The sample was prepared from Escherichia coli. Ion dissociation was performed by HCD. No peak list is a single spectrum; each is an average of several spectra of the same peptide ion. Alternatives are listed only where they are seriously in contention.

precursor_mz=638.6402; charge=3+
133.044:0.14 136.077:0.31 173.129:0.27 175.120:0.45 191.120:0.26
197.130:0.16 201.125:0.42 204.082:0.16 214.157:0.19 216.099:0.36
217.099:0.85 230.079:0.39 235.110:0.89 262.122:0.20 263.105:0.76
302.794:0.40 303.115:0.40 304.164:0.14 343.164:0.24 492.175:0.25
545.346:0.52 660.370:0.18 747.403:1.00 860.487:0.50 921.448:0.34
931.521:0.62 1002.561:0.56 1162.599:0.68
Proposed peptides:
  FDFNDIC(cam)AAISDKLER 0.99
Chemical formula: C83H128N22O28S
Theoretical neutral mass: 1912.8989 Da
Bonds covered: 10 of 15
Protein's organism: Escherichia coli
Order taken from the database: F1-D2, F3-I6, K13-L14
Fragment annotation:
133.044: imm(C(cam))
173.129: int IS-CO
175.120: y(1)
201.125: int IS
230.079: int ND
235.110: a(2)
262.122: int FN
263.105: b(2)
303.115: int C(cam)AA
304.164: y(2)
343.164: int NDI
492.175: int DFND
545.346: y(4)
660.370: y(5)
747.403: y(6)
860.487: y(7)
931.521: y(8)
1002.561: y(9)
1162.599: y(10)